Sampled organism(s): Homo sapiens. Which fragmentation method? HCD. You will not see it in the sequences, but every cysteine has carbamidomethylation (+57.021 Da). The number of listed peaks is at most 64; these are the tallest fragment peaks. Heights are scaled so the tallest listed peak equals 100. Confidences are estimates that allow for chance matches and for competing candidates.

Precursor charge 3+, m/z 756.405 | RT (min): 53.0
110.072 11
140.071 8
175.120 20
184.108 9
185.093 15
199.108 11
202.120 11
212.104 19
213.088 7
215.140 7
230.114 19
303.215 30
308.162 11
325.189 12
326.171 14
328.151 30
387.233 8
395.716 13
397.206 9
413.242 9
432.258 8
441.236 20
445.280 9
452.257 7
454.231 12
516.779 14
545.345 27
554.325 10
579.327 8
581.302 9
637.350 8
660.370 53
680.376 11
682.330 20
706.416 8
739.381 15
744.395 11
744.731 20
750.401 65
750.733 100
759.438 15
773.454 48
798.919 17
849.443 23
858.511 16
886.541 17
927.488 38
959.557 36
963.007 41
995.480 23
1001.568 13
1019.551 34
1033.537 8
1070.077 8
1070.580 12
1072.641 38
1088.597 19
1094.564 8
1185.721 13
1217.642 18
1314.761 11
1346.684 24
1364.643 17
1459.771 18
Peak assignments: 175.120 -> y1 +R | 303.215 -> y2 +K | 432.258 -> y3 +E | 545.345 -> y4 +L | 660.370 -> y5 +D | 773.454 -> y6 +I | 387.233 -> y6++ | 886.541 -> y7 +I | 1001.568 -> y8 +D | 1088.597 -> y9 +S | 1217.642 -> y10 +E | 1346.684 -> y11 +E | 1459.771 -> y12 +L | 798.919 -> y13++ +H | 849.443 -> y14++ +T | 927.488 -> y16++ +GV | 963.007 -> y17++ +A | 1019.551 -> y18++ +L | 1070.077 -> y19++ +T | 230.114 -> b2 +QT | 1070.580 -> y9-H2O | 212.104 -> b2-H2O | 213.088 -> b2-NH3 | 325.189 -> b3-H2O | 326.171 -> b3-NH3 | 397.206 -> b4-NH3 | 454.231 -> b5-NH3 | 395.716 -> b8-H2O++ | 452.257 -> b9-H2O++ | 1033.537 -> b10-NH3 | 516.779 -> b10-H2O++ | 581.302 -> b11-H2O++ | 1364.643 -> b13-NH3 | 682.330 -> b13-H2O++ | 202.120 -> a2 | 750.401 -> precursor-H2O+++ | 750.733 -> precursor-NH3+++ | 215.140 -> int TL | 110.072 -> imm. H
Likeliest peptide: QTLAGVTHLEESDIIDLEKR
Match probability: 0.99
Alternative assignments: none found
Share of listed intensity explained: 70%
Organism: Homo sapiens
Stretches of unproven order: G5-V6